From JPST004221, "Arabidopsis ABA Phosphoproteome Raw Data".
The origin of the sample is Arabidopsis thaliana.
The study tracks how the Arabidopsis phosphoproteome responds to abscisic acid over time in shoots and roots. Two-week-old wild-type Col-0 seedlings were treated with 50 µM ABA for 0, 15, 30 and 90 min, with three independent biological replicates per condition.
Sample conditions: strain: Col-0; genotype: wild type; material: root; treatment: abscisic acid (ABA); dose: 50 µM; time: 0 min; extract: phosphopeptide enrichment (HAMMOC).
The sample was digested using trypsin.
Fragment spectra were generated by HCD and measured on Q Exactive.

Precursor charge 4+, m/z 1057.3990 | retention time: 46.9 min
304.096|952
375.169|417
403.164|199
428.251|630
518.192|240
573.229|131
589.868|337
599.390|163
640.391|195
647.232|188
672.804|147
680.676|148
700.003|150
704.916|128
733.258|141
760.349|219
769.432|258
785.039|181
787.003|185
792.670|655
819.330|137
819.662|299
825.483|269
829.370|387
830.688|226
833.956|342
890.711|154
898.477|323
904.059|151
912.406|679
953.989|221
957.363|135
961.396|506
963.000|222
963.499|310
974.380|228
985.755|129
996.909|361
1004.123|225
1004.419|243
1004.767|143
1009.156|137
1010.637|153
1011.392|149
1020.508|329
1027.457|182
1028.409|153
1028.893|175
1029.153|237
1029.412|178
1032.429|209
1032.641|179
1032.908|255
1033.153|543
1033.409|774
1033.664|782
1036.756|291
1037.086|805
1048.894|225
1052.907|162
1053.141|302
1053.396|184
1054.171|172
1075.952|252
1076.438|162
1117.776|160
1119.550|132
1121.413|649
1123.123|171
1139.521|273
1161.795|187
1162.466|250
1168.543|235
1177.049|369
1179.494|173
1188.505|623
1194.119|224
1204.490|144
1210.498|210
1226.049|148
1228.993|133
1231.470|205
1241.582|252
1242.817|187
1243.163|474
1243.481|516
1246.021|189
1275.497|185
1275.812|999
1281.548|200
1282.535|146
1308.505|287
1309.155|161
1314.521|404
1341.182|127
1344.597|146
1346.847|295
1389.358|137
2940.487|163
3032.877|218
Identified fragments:
* 599.390 = y5
* 825.483 = y7
* 589.868 = y10++
* 640.391 = y11++
* 704.916 = y12++
* 769.432 = y13++
* 833.956 = y14++
* 898.477 = y15++
* 963.000 = y16++
* 1020.508 = y17++
* 680.676 = y17+++
* 1168.543 = y19++
* 1226.049 = y20++
* 1194.119 = y29+++
* 1308.505 = y32+++
* 1346.847 = y33+++
* 304.096 = b3
* 403.164 = b4
* 518.192 = b5
* 647.232 = b6
* 1389.358 = b12
* 953.989 = y16-H2O++
* 1119.550 = y19-H3PO4++
* 1177.049 = y20-H3PO4++
* 1241.582 = y21-H3PO4++
* 1281.548 = y21-H2O++
* 375.169 = a4
* 1032.908 = precursor-H3PO4++++
* 1052.907 = precursor-H2O++++
* 1053.141 = precursor-NH3++++
* 963.499 = y16++ 13C
* 1033.153 = precursor-H3PO4++++ 13C
* 1033.409 = precursor-H3PO4++++ 13C2
* 1033.664 = precursor-H3PO4++++ 13C3
* 1053.396 = precursor-NH3++++ 13C
Assignment: GMDVDEDDS(+79.97)DDDEEEDS(+79.97)EDEEEEETPKKPEPINKK (99%)
Backbone bonds with an ion: 18 of 34; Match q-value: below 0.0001; Order not shown by the fragments: G1-M2, D7-D12, S17-E18, P26-K28, P29-E30, P31-K35